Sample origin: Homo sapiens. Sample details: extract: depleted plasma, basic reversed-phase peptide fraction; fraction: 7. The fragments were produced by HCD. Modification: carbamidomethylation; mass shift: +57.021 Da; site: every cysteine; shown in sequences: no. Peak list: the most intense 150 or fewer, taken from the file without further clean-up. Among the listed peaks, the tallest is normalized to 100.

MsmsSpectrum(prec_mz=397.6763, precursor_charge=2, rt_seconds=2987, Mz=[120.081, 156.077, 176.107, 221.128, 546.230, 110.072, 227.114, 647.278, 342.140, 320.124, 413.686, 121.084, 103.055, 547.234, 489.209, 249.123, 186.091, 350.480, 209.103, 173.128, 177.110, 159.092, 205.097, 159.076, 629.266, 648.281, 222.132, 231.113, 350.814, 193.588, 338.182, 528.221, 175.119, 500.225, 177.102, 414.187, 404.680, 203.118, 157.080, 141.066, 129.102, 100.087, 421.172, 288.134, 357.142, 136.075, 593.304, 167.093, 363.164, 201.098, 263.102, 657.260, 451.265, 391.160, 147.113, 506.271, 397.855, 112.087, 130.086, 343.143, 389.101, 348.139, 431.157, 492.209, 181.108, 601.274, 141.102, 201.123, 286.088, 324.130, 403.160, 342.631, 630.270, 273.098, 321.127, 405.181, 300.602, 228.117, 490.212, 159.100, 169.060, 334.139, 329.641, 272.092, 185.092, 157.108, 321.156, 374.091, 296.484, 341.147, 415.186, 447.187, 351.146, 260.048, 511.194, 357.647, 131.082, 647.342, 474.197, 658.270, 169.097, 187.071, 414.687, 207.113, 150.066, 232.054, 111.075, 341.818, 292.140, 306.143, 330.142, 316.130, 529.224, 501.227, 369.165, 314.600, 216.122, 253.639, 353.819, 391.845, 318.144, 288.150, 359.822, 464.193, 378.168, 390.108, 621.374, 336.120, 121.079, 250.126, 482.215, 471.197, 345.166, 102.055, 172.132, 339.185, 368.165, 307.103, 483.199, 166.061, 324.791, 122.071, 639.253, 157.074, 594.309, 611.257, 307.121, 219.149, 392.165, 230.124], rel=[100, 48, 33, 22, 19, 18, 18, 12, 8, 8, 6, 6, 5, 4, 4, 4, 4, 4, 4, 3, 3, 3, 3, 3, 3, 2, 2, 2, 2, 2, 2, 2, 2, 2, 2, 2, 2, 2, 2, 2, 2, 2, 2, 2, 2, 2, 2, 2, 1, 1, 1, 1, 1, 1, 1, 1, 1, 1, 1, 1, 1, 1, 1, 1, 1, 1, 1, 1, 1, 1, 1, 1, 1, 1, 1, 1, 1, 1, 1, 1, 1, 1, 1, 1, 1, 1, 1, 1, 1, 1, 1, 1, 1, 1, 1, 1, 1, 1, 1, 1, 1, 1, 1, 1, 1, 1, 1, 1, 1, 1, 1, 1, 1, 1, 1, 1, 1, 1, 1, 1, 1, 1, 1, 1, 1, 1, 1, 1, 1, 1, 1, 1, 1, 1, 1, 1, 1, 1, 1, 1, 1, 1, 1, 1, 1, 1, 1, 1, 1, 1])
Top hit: FTGFDAH - very high
Modified residues: none
Theoretical neutral mass: 793.3395 Da
Error: -1.8 ppm
Intensity explained: 70%
Source protein: Mannan-binding lectin serine protease 1 (MASP1, P48740)
Species: Homo sapiens
Observed mass: 793.338 Da
Order not shown by the fragments: none
Peaks accounted for: y1 (156.077), y2 (227.114), y3 (342.140), y4 (489.209), y5 (546.230), y6 (647.278), b2 (249.123), b3 (306.143), y2-H2O (209.103), y3-H2O (324.130), y4-H2O (471.197), y5-H2O (528.221), y6-H2O (629.266), b2-H2O (231.113), b3-H2O (288.134), a2 (221.128), int(TG-CO) (131.082), int(TG-H2O) (141.066), int(TG) (159.076), int(GF-CO) (177.102), int(DA) (187.071), int(GF) (205.097), int(FD) (263.102), int(GFD) (320.124), int(FDA) (334.139), int(GFDA) (391.160), int(TGFD) (421.172), immonium H (110.072), immonium F (120.081), immonium H M+1 (111.075), immonium F M+1 (121.084), y1 M+1 (157.080), a2 M+1 (222.132), y2 M+1 (228.117), b2 M+1 (250.126), int(GFD) M+1 (321.127), y3 M+1 (343.143), int(GFDA) M+1 (392.165), y4 M+1 (490.212), y5-H2O M+1 (529.224), y5 M+1 (547.234), y6-H2O M+1 (630.270), y6 M+1 (648.281)